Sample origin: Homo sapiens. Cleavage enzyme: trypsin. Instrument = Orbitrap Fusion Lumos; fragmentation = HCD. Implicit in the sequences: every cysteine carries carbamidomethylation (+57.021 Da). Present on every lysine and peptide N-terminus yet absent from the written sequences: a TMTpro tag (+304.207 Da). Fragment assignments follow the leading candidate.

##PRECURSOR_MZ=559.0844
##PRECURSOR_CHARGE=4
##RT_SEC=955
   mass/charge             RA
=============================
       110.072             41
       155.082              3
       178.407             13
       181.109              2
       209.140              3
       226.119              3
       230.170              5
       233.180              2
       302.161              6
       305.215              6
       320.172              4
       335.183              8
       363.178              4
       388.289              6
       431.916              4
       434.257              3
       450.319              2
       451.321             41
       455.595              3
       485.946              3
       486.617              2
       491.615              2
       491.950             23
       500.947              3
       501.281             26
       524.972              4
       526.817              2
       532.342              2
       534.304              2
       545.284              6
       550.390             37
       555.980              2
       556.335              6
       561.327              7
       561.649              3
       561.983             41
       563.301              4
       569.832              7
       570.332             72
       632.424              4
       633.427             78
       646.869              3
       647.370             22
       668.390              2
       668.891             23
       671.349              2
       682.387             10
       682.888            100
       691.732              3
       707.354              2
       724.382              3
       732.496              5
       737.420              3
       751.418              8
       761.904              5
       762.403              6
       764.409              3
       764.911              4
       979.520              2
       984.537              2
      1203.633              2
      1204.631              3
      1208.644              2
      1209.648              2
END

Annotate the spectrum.
m/z 451.321: y1 +K
m/z 550.390: y2 +V
m/z 633.427: y3 +T(-18.01)
m/z 732.496: y4 +V
m/z 434.257: b1 +E
m/z 563.301: b2 +E
m/z 707.354: b4 +SG
m/z 570.332: b5^2 +K
m/z 647.370: b7^2 +PG
m/z 682.888: b8^2 +A
m/z 751.418: b9^2 +H
m/z 501.281: b9^3
m/z 534.304: b10^3 +V
m/z 561.983: b11^3 +T(-18.01)
m/z 561.327: b5-H2O^2
m/z 155.082: internal PG
m/z 226.119: internal PGA
m/z 302.161: internal HVT(-18.01)-H2O
m/z 320.172: internal HVT(-18.01)
m/z 363.178: internal PGAH
m/z 545.284: internal PGAHVT(-18.01)
m/z 110.072: Imm-H
m/z 305.215: whole tag

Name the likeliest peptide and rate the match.
EESGKPGAHVT(-18.01)VK (very likely)

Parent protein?
Heterogeneous nuclear ribonucleoproteins A2/B1 (HNRNPA2B1, P22626), residues 100 to 112.

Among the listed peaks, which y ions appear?
y1, y2, y3 and y4.

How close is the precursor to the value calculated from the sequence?
Referenced to the computed m/z of 559.0835, the error is +1.7 ppm.

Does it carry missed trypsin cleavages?
None were missed.